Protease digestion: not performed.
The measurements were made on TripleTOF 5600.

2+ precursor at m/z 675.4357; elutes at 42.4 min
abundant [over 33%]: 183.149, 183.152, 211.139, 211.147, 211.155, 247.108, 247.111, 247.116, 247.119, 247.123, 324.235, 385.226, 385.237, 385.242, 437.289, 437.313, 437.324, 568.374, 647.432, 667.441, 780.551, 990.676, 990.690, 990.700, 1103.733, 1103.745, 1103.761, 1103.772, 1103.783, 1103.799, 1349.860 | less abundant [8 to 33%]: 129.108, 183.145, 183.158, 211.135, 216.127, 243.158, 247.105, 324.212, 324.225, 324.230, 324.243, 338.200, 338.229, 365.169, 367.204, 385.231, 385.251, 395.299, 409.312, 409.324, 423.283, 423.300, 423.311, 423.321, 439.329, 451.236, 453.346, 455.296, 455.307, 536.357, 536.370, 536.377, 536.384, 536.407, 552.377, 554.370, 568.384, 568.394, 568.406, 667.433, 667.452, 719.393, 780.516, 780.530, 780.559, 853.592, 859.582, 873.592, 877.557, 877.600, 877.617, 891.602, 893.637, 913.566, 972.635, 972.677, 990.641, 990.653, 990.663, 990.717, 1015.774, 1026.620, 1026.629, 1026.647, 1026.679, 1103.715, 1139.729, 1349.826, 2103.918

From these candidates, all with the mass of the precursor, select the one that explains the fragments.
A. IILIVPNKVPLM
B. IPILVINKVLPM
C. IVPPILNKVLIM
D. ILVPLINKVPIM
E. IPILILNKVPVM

The answer is IPILVINKVLPM, option B.

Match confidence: 99%
Annotation:
183.149: a2
211.147: b2
247.111: y2
324.230: b3
437.313: b4
536.384: b5
552.377: b10++
873.592: b8-H2O
891.602: b8
913.566: y8
972.677: b9-H2O
990.676: b9
1026.629: y9
1103.761: b10
1139.729: y10
1349.860: parent